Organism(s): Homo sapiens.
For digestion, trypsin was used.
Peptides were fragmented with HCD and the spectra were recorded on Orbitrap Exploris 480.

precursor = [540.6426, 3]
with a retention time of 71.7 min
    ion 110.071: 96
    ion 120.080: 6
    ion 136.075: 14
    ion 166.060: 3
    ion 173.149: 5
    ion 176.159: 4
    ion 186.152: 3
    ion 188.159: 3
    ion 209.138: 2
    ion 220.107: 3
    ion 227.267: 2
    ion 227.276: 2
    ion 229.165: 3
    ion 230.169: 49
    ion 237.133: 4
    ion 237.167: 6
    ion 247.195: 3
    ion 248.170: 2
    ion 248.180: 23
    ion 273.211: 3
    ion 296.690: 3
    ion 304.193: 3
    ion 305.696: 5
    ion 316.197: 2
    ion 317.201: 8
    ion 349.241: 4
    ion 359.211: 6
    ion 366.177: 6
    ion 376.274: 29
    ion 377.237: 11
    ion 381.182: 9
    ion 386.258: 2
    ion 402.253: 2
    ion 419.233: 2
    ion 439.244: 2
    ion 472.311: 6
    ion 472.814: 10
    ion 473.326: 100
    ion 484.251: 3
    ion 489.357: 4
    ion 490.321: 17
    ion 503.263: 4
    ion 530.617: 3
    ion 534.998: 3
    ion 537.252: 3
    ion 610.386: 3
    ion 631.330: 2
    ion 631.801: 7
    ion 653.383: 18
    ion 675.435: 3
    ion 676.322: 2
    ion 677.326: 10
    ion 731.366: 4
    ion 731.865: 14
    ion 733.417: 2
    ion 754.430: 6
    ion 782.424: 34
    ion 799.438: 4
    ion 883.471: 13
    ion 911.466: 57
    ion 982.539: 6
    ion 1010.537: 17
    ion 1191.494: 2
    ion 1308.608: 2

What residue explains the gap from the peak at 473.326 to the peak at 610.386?
Gap 137.060: histidine (H), residue mass 137.059.

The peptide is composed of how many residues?
9 amino acid residues.

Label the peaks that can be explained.
376.274: y(1) +K(tmt) | 473.326: y(2) +P | 237.167: y(2)++ | 610.386: y(3) +H | 305.696: y(3)++ | 377.237: b(1) +(tmt)-F | 490.321: b(2) +L | 653.383: b(3) +Y | 782.424: b(4) +E | 911.466: b(5) +E | 1010.537: b(6) +V | 472.311: b(2)-H2O | 349.241: a(1) | 754.430: a(4) | 883.471: a(5) | 982.539: a(6) | 209.138: int VH-CO | 237.133: int VH | 366.177: int EVH | 110.071: imm(H) | 120.080: imm(F) | 136.075: imm(Y) | 230.169: whole tag

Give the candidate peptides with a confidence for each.
#1 (tmt)-FLYEEVHPK(tmt), 99%

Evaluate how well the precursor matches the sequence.
The deviation from the calculated m/z of 540.6448 is -4.0 ppm.

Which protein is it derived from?
Twinfilin-1 (TWF1, Q12792), residues 307 to 315.

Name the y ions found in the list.
y1, y2 and y3.

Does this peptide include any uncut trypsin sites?
Count: 0.